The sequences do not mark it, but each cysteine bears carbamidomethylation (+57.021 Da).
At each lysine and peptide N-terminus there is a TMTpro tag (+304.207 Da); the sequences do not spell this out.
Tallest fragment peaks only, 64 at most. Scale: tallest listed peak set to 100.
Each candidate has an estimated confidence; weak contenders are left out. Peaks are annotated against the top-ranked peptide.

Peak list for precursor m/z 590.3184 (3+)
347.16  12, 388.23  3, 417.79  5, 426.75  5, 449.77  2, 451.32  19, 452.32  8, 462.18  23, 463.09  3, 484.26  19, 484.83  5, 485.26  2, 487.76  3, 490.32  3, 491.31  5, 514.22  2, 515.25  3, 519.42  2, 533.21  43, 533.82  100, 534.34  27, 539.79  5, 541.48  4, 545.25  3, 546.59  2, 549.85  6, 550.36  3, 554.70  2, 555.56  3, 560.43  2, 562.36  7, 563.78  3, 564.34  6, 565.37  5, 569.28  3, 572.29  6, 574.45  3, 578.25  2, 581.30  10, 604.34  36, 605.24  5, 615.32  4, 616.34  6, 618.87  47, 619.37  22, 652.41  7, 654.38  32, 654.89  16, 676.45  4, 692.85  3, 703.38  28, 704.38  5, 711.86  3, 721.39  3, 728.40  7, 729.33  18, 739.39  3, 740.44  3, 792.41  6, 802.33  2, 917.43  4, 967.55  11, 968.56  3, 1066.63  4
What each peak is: 347.16 is y3; 462.18 is y4; 533.21 is y5; 604.34 is y6; 703.38 is y7; 802.33 is y8; 917.43 is y9; 581.30 is b2; 652.41 is b3; 739.39 is b4; 967.55 is b6; 484.26 is b6²⁺; 1066.63 is b7; 533.82 is b7²⁺; 618.87 is b9²⁺; 654.38 is b10²⁺; 711.86 is b11²⁺; 515.25 is y5-H2O; 721.39 is b4-H2O; 463.09 is y4 13C; 605.24 is y6 13C; 704.38 is y7 13C; 968.56 is b6 13C
Best hit: YLASLDVVAADGDR
Confidence: confident
Chemical formula: C71[13C]7H126N18[15N]2O26; Monoisotopic mass: 1767.9328 Da; Mass error: +0.3 ppm; Matched intensity: 62%; Backbone bonds with an ion: 10 of 13; Protein: O-methyltransferase (KY5_8024, A0A291QN97); Residues: 301-314; Measured neutral mass: 1767.933 Da

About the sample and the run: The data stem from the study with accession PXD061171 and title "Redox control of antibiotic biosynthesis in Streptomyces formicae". The sample under study is from Streptomyces formicae. Sample details: material: whole-cell biomass; medium: SFM agar; time: 5 days growth. The enzyme used for digestion was trypsin. These are CID spectra acquired on Orbitrap Eclipse. Fragment masses are of low resolution, good to about 0.5 m/z.